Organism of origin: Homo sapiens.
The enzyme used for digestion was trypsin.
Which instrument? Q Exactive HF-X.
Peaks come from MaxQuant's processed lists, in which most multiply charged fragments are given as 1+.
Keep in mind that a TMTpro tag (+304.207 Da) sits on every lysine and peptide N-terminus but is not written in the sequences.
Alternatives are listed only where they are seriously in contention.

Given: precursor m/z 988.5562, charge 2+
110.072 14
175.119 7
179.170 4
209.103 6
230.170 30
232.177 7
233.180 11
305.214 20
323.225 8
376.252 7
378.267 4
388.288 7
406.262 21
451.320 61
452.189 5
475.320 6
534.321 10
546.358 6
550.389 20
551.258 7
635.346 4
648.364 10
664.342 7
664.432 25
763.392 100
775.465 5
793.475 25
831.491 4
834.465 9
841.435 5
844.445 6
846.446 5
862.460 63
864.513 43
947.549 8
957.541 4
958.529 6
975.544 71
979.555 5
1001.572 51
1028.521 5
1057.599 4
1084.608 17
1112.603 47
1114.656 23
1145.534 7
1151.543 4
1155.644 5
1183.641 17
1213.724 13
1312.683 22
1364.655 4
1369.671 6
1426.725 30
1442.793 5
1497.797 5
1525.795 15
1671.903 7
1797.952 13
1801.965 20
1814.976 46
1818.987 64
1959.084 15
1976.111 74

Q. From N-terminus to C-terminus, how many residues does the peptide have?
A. 12 amino acid residues.

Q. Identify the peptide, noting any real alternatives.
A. TQNDVLHAENVK
Confidence in the match: 99%

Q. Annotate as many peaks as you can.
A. 110.072 = Imm-H, 209.103 = HA internal, 305.214 = tag ion, 378.267 = a1, 406.262 = b1, 451.320 = y1, 452.189 = HAEN internal, 534.321 = b2, 550.389 = y2, 648.364 = b3, 664.432 = y3, 763.392 = b4, 775.465 = y4-H2O, 793.475 = y4, 834.465 = a5, 844.445 = b5-H2O, 862.460 = b5, 864.513 = y5, 947.549 = a6, 957.541 = b6-H2O, 975.544 = b6, 979.555 = p-H2O(2+), 1001.572 = y6, 1084.608 = a7, 1112.603 = b7, 1114.656 = y7, 1155.644 = a8, 1183.641 = b8, 1213.724 = y8, 1312.683 = b9, 1426.725 = b10, 1442.793 = y10, 1497.797 = a11, 1525.795 = b11, 1976.111 = p